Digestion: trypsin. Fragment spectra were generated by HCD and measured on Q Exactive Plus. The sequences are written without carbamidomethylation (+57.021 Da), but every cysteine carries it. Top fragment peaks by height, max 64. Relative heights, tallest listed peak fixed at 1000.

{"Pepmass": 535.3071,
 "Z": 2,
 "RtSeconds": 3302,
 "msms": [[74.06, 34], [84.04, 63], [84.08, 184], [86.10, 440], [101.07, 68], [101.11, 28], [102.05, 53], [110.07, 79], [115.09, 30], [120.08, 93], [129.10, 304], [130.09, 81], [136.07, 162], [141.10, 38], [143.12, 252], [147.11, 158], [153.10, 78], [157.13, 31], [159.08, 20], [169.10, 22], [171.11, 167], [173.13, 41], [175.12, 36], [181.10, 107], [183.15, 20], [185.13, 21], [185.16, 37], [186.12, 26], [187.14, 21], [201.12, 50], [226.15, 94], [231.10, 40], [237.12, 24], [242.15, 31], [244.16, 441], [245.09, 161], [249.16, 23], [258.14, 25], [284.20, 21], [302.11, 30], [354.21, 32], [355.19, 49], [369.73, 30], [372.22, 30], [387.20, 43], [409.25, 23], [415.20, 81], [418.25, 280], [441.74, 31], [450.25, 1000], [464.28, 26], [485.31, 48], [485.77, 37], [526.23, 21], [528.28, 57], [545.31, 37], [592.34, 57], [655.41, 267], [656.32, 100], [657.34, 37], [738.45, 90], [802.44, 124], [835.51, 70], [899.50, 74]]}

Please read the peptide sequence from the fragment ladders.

The precursor's neutral mass is 1068.600 Da, given m/z 535.3071 and charge 2+.

y ladder from the C-terminus, baseline water + proton = 19.018:
y1 147.11: +128.09 = K
y2 244.16: +97.05 = P
y3 372.22: +128.06 = Q
y4 485.31: +113.09 = L/I
y6 655.41: +170.10 = a gap that could be A + V, or G + L/I
y7 802.44: +147.03 = M(+15.99)
y8 899.50: +97.06 = P
The last y ion falls 170.11 short of MH+, which corresponds to a gap that could be A + V, or G + L/I

For the b series, read from the N-terminus and start from a proton (1.007):
b2 171.11: +170.10 = a gap that could be A + V, or G + L/I
b4 415.20: +244.09 = a gap that could be M(+15.99) + P

That gives <gap 170.10>PM(+15.99)<gap 170.10>LQPK; these steps do not settle the rest. L = Leu or Ile.

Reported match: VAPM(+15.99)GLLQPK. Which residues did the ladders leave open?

170.10: VA, 170.106 by calculation
170.10: GL, 170.106 by calculation
Calculated mass 1068.600 Da; observed 1068.600 Da.

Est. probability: 99%
Annotation: [(147.11, "y1"), (244.16, "y2"), (372.22, "y3"), (485.31, "y4"), (655.41, "y6"), (802.44, "y7"), (899.50, "y8"), (450.25, "y8^2"), (485.77, "y9^2"), (171.11, "b2"), (415.20, "b4"), (129.10, "y1-H2O"), (130.09, "y1-NH3"), (226.15, "y2-H2O"), (354.21, "y3-H2O"), (355.19, "y3-NH3"), (738.45, "y7-CH4SO"), (418.25, "y8-CH4SO^2"), (441.74, "y8-NH3^2"), (153.10, "b2-H2O"), (143.12, "a2"), (387.20, "a4"), (141.10, "internal-AP-CO"), (169.10, "internal-AP"), (242.15, "internal-LQ"), (245.09, "internal-PM(+15.99)"), (284.20, "internal-GLL"), (302.11, "internal-PM(+15.99)G"), (528.28, "internal-PM(+15.99)GLL"), (84.04, "imm. Q-NH3"), (84.08, "imm. K-NH3"), (86.10, "imm. L/I"), (101.07, "imm. Q"), (101.11, "imm. K")]